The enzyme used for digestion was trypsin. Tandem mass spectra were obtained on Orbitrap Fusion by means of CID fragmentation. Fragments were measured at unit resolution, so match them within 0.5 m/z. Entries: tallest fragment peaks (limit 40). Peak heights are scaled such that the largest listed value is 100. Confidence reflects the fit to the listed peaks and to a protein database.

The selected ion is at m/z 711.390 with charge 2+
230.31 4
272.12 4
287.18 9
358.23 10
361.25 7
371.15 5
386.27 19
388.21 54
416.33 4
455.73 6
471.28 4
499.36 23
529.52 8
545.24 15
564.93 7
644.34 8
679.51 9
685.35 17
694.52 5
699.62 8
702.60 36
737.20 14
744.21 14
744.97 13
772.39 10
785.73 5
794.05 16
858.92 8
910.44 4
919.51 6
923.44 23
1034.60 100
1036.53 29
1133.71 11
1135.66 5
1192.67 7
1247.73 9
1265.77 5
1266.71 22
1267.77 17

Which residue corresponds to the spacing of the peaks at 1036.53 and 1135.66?
It works out to 99.13, which fits valine (V) (residue mass 99.07).

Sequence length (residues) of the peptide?
10 residues long.

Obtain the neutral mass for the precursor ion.
Evaluating 2 × (m/z − 1.00728) gives 1420.765 Da.

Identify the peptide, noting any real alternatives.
{"[TMT6plex]-GVIWSFDVNR": "secure"}

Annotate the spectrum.
388.21 is y3, 737.20 is y6, 923.44 is y7, 1036.53 is y8, 1135.66 is y9, 287.18 is b1, 386.27 is b2, 499.36 is b3, 685.35 is b4, 772.39 is b5, 919.51 is b6, 1034.60 is b7, 1133.71 is b8, 1247.73 is b9, 272.12 is y2-NH3, 371.15 is y3-NH3, 358.23 is a2, 471.28 is a3, 702.60 is precursor-H2O^2

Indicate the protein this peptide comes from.
Serine-threonine kinase receptor-associated protein (PAPYR_8523, A0ABQ8UG32), residues 75 to 84.

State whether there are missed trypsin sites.
Missed cleavages: none.